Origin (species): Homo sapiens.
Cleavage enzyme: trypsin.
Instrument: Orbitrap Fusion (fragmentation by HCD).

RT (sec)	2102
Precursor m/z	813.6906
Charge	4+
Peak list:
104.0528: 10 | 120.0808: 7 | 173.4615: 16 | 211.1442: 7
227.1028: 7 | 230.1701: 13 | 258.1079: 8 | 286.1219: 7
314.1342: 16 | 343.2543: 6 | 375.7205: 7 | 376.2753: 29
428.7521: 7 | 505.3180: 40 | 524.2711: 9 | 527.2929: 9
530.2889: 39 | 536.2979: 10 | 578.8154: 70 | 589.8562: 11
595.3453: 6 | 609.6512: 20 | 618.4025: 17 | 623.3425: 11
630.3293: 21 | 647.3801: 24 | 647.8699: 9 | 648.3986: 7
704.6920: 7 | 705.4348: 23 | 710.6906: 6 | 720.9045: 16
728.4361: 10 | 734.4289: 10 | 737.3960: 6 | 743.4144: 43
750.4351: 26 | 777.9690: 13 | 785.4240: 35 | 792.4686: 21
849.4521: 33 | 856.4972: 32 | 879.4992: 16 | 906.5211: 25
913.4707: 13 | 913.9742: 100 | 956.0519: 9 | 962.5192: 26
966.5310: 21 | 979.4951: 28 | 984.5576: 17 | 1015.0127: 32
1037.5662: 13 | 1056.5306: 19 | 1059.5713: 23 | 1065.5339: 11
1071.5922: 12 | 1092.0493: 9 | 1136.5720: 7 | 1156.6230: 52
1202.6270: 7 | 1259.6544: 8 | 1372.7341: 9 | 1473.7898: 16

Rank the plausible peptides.
[+229.1629]-EAEALLQSMGLTPESPIVPPPMSPSSK[+229.1629] - secure, 99%

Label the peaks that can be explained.
immonium M	104.0528
tag ion	230.1701
internal PES	314.1342
y1+	376.2753
internal PESPI	524.2711
y8++	530.2889
y9++	578.8154
internal PESPIV	623.3425
b4+	630.3293
y5+	734.4289
b5+	743.4144
b6+	856.4972
y7+	962.5192
b7+	984.5576
y8+	1059.5713
b8+	1071.5922
y9+	1156.6230
b9+	1202.6270
b10+	1259.6544
b11+	1372.7341
b12+	1473.7898